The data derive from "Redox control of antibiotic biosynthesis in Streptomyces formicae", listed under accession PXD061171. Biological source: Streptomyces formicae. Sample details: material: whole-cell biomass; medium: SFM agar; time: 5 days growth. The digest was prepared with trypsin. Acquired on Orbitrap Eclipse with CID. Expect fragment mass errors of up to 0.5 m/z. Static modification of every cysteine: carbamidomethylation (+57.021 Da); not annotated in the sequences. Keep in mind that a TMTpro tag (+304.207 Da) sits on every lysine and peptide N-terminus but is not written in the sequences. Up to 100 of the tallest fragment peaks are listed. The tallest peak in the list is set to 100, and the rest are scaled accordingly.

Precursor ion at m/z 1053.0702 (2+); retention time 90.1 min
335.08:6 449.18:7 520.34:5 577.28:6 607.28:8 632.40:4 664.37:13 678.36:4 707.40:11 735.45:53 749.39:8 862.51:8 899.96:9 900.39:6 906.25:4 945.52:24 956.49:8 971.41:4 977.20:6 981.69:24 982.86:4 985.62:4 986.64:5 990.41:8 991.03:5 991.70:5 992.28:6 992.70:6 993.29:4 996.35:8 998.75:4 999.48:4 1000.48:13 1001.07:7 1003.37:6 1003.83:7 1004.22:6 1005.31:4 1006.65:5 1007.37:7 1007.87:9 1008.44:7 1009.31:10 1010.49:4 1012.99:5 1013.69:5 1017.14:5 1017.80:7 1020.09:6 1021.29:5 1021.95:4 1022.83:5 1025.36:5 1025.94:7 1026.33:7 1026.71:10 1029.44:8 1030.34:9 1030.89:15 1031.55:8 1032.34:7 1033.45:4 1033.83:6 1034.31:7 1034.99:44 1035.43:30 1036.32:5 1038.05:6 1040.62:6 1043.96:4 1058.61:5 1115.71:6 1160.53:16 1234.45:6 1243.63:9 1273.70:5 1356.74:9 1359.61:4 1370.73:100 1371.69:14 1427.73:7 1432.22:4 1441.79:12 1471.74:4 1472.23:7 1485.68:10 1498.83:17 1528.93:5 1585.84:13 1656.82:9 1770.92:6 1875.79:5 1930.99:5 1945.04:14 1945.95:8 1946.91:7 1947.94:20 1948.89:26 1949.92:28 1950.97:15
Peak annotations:
m/z 1370.73: y13
m/z 735.45: b6
m/z 945.52: b8
m/z 1498.83: y15
m/z 1160.53: y11
m/z 1371.69: y13 13C
m/z 1585.84: y16
m/z 664.37: b5
m/z 1441.79: y14
m/z 707.40: a6
m/z 1356.74: b13
m/z 1243.63: b12
m/z 1656.82: y17
m/z 1029.44: y10-H2O
m/z 990.41: y9
m/z 749.39: y6
m/z 607.28: b4
m/z 862.51: y7
m/z 449.18: b2
m/z 1427.73: b14
m/z 1770.92: b17
m/z 1040.62: b9-H2O
m/z 1115.71: b10
m/z 335.08: y2
m/z 577.28: y4
m/z 1058.61: b9
m/z 520.34: b3
m/z 1528.93: b15
m/z 1930.99: b18
m/z 1273.70: y12
m/z 678.36: y5
Assignment: GSASGAPLIGGALATLECR (firm, 99%)
Formula: C83[13C]7H154N24[15N]2O29S
Monoisotopic mass: 2104.1271 Da
Error: -0.6 ppm
Explained intensity: 42%
Bond coverage: 15 of 18
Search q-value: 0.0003
Order not fixed by the main ion series: G1-S2, G11-A12, L16-E17